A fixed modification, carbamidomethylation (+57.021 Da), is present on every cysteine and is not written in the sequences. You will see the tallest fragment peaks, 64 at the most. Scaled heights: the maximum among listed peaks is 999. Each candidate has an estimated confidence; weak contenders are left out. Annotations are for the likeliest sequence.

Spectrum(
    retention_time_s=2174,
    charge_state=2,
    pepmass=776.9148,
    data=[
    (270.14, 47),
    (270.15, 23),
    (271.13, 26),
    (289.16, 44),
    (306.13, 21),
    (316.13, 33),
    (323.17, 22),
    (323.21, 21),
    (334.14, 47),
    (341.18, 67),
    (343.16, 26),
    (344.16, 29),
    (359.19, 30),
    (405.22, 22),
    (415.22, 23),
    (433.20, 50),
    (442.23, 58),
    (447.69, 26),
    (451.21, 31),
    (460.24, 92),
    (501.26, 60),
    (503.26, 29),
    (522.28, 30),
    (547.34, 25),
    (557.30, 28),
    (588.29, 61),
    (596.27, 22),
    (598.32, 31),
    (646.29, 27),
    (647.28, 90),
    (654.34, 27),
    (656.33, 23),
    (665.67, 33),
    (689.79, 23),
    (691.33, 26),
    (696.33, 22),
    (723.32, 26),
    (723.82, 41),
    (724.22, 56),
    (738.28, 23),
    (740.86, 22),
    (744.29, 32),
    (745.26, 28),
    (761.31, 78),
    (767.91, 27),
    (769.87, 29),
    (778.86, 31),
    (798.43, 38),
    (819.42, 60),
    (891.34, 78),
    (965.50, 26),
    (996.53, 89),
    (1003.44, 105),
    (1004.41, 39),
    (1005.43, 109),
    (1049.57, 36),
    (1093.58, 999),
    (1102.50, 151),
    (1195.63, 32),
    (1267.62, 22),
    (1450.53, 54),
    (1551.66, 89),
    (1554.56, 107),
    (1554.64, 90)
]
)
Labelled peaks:
mz,ion
1093.58,y10
460.24,b5
996.53,y9
341.18,b4-H2O
588.29,y5
501.26,y4
442.23,b5-H2O
270.14,b3-H2O
798.43,y7
359.19,b4
557.30,b6
767.91,precursor-H2O 2+
654.34,b7
Candidate peptides:
#1 VSTATPPTPISPEQK | confident, 99%
Precursor mass error: +0.4 ppm
Cleavages seen: 7 of 14
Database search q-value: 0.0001
Measured neutral mass: 1551.815 Da

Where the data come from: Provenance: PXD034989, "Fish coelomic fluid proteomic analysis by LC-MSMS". Protein cleavage by trypsin. The spectra were recorded on timsTOF Pro.